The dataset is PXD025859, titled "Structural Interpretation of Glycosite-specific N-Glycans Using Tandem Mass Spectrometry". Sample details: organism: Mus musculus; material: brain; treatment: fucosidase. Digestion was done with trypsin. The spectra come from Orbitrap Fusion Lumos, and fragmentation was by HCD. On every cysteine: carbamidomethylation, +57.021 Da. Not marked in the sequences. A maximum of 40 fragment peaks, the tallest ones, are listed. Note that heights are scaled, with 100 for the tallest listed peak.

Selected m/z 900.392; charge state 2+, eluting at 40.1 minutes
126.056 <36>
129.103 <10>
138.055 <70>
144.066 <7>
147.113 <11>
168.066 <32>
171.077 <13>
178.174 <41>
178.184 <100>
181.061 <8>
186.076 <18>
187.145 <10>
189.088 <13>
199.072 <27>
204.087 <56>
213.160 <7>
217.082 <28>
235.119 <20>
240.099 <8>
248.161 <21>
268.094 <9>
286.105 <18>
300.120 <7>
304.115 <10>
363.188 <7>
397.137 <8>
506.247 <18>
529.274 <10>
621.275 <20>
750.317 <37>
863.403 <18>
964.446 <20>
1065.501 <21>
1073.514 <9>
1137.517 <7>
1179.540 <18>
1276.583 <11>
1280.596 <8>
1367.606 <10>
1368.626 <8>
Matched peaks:
147.113: y1
248.161: y2
363.188: y3
506.247: y4
621.275: y5
750.317: y6
863.403: y7
964.446: y8
1065.501: y9
1179.540: y10
1280.596: y11
217.082: b2
304.115: b3
129.103: y1-H2O
199.072: b2-H2O
286.105: b3-H2O
189.088: a2
Proposed peptide: ESSESTNTTIEDE[Methyl]DTK (0.85)
PTMs: methylation on E13; Molecular formula: C70H114N18O37; Calculated monoisotopic mass: 1798.7592 Da; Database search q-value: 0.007; Residues whose order the peaks leave open: E1-S2, E4-S5